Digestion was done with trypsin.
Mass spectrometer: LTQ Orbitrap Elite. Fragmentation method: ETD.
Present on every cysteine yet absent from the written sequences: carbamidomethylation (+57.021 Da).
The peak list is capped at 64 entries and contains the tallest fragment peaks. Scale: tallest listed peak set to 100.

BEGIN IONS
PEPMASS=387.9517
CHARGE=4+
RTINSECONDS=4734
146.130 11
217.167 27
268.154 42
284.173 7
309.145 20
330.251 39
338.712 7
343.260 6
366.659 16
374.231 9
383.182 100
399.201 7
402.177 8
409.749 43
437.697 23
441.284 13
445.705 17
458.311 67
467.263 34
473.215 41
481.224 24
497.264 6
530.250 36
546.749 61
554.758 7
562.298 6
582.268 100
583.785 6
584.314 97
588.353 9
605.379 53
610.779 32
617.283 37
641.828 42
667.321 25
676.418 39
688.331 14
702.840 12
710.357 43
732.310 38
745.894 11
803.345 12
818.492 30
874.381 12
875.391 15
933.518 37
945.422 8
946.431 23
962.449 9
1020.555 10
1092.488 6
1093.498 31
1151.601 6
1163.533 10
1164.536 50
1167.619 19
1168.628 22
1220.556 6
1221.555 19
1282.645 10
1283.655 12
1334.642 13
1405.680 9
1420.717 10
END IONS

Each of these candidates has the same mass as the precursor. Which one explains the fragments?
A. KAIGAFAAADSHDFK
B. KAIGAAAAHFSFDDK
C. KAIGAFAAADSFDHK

Option C.

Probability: 99%
Peak assignments: z11^2+ at 582.268, z3 at 383.182, c12^2+ at 584.314, c5 at 458.311, z10^2+ at 546.749, c6 at 605.379, z11+1 at 1164.536, c14^2+ at 710.357, c9^2+ at 409.749, z2 at 268.154, c13^2+ at 641.828, z9^2+ at 473.215, c7 at 676.418, c3 at 330.251, z6 at 732.310, z5 at 617.283, c10 at 933.518, z4 at 530.250, c10^2+ at 467.263, z12^2+ at 610.779, z10+1 at 1093.498, c9 at 818.492, c2 at 217.167, z13^2+ at 667.321, z8^2+ at 437.697, z9+1 at 946.431, c12 iso1 at 1168.628, z5^2+ at 309.145, z12+1 at 1221.555, c12 at 1167.619, z6^2+ at 366.659, z8+1 at 875.391, z13+1 at 1334.642, c13 iso1 at 1283.655, z14^2+ at 702.840, z8 at 874.381, z7 at 803.345, c1 at 146.130, c11 at 1020.555, c13 at 1282.645, z11 at 1163.533, c8^2+ at 374.231, z14+1 at 1405.680, z7^2+ at 402.177, z9 at 945.422, y3 at 399.201, c7^2+ at 338.712, y2 at 284.173, z10 at 1092.488, z12 at 1220.556